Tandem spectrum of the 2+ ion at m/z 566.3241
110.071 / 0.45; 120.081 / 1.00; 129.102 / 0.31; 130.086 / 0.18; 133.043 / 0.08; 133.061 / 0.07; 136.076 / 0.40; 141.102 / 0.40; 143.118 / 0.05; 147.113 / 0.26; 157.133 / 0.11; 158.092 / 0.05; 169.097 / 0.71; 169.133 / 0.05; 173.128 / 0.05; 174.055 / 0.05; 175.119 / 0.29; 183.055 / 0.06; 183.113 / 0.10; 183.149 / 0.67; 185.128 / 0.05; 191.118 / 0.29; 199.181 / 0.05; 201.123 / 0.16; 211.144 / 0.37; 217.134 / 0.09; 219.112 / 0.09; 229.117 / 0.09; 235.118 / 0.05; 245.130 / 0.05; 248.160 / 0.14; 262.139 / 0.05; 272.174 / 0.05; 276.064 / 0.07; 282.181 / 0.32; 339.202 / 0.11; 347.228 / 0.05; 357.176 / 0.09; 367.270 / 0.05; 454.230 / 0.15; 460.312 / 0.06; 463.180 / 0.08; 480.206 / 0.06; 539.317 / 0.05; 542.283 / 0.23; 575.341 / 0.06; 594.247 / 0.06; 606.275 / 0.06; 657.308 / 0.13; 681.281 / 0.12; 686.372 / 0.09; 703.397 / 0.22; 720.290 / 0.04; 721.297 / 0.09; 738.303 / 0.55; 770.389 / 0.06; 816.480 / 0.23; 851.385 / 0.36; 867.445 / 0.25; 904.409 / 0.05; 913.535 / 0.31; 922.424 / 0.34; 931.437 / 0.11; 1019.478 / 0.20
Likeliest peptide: FAPLQDLVTK, confident, 99%
Calculated monoisotopic mass: 1130.6336 Da
Precursor error: +0.1 ppm
Organism: Spodoptera frugiperda
Residues whose order the peaks leave open: F1-A2
Labelled peaks: immonium F 120.081 | y1-H2O 129.102 | y1-NH3 130.086 | y1 147.113 | a2 191.118 | b2 219.112 | y2 248.160 | int(APL) 282.181 | int(PLQ) 339.202 | y3 347.228 | int(LQD) 357.176 | int(PLQD) 454.230 | y4 460.312 | y5 575.341 | y6-NH3 686.372 | y6 703.397 | y7 816.480 | y8 913.535

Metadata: Organisms in this study: Spodoptera frugiperda and Trichoplusia ni. Experimental condition: strain: Sf21; material: cells; extract: tryptic peptides, high pH reversed-phase prefractionated; method: MaxQuant Andromeda peak list, HCD FTMS. Peptides were produced with trypsin as the protease. Fragments with a clear isotope pattern were recalculated as singly charged ions.